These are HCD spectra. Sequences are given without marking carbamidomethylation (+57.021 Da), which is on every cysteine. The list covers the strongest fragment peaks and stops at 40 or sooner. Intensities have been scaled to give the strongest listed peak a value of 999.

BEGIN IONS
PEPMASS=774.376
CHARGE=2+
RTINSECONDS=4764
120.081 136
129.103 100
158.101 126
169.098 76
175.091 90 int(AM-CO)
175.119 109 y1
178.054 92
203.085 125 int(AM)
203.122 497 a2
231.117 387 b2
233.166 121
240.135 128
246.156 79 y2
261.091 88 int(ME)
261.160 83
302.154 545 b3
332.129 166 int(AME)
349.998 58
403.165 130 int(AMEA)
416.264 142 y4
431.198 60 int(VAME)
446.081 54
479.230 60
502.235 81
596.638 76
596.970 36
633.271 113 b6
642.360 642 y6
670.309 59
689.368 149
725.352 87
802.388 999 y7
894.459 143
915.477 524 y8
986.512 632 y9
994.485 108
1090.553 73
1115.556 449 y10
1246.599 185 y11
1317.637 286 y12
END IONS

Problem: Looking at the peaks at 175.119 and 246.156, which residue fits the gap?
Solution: Between the peaks lies a gap of 71.037, matching alanine (A), for which the residue mass is 71.037.

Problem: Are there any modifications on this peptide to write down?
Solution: None.

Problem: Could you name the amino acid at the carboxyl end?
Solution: Arginine, R.

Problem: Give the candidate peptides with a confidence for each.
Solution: MVAMEAICPEGIAR
Confidence in the match: 0.99
Competing matches: none

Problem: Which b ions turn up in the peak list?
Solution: b2, b3 and b6.

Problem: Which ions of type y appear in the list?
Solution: y1, y2, y4, y6, y7, y8, y9, y10, y11 and y12.

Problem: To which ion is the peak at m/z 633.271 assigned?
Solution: The peak at m/z 633.271 is the ion b6, which here means the first 6 residues (MVAMEA), charge 1+.

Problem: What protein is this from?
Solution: Transcription factor Sp1 (SP1, P08047), residues 748 to 761.